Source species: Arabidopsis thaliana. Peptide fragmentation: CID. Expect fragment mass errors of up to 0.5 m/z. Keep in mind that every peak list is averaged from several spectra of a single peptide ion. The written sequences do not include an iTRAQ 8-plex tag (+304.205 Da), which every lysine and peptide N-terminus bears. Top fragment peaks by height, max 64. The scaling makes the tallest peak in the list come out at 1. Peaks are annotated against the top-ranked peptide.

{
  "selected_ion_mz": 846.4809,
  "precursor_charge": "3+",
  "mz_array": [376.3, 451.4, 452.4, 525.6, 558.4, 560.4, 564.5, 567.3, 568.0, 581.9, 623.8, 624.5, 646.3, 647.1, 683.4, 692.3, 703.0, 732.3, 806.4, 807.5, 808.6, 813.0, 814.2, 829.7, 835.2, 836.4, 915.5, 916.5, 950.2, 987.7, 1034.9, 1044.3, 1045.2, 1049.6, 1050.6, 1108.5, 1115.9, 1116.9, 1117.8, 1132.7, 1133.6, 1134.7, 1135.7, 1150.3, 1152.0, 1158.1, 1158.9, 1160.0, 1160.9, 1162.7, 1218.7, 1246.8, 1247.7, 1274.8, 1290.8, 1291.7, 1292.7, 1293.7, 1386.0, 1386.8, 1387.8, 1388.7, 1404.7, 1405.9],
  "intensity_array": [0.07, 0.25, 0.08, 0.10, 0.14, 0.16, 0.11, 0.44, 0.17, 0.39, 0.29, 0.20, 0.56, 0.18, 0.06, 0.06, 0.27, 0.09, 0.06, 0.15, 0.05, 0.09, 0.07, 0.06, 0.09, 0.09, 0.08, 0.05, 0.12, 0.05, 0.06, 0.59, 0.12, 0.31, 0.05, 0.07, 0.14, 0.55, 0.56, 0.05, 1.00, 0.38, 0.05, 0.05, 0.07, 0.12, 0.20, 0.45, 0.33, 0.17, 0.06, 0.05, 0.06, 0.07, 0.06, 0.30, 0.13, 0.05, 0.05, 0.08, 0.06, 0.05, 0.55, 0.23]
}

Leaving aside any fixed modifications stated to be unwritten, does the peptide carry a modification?
No reportable modification.

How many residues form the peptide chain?
Residues: 18.

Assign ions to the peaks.
- 376.3: b1
- 451.4: y1
- 452.4: y1 iso1
- 560.4: b3
- 564.5: y2
- 567.3: y7(2+)
- 581.9: b9(2+)
- 623.8: y8(2+)
- 646.3: b10(2+)
- 692.3: y3
- 703.0: b11(2+)
- 807.5: y4
- 808.6: y4 iso1
- 987.7: b16(2+)
- 1044.3: b17(2+)
- 1049.6: b8
- 1050.6: b8 iso1
- 1133.6: y7
- 1134.7: y7 iso1
- 1162.7: b9
- 1246.8: y8
- 1291.7: b10
- 1292.7: b10 iso1
- 1386.8: b11-H2O
- 1387.8: b11-H2O iso1
- 1404.7: b11
- 1405.9: b11 iso1

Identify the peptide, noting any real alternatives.
AALSTSDVIELPTQDQLK (confident, 99%)